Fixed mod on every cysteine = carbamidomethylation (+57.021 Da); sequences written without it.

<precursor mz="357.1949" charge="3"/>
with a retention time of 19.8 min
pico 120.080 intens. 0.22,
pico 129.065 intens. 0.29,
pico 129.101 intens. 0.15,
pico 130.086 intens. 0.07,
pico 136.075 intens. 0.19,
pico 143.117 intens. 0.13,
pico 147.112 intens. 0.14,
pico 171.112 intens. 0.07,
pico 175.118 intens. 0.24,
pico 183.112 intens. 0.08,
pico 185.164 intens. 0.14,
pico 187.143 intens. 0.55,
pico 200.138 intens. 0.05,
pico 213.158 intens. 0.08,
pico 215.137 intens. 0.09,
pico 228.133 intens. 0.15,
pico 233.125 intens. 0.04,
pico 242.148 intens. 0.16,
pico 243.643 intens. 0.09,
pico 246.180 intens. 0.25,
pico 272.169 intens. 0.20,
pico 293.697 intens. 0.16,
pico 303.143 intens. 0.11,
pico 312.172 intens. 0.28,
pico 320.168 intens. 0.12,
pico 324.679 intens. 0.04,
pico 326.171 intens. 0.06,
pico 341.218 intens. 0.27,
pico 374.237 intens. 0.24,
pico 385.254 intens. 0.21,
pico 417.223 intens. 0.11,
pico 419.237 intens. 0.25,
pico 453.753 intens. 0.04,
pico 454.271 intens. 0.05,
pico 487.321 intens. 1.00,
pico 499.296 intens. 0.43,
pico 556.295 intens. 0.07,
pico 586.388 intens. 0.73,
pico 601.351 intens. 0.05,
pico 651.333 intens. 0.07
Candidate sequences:
  YRPPHFPR, probability 99%
PTMs: none; Molecular formula: C51H72N16O10; Error: +1.1 ppm; Cleavages seen: 7 of 7; Source protein: WaRThog (Hedgehog-like family) (wrt-10, Q09635); Position in protein: 243-250; Taxon: Caenorhabditis elegans; Precursor neutral mass: 1068.563 Da; Order not fixed by the main ion series: none
Assignments: y3 (419.24) | y1 (175.12) | imm F (120.08) | y2 (272.17) | imm Y (136.08) | b2 (320.17) | b2-NH3 (303.14) | b3 (417.22) | b5 (651.33) | y4 (556.30) | b5++ (326.17) | y7++ (453.75)

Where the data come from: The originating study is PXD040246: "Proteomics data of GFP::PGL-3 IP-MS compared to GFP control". The origin of the sample is Caenorhabditis elegans. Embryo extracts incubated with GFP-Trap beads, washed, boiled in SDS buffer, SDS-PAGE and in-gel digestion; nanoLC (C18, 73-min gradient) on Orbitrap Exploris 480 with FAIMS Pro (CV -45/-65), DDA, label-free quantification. The sample: material: embryos; treatment: heat stress (26 °C); extract: GFP-Trap immunoprecipitation. Digest: trypsin. Setup: Orbitrap Exploris 480, HCD.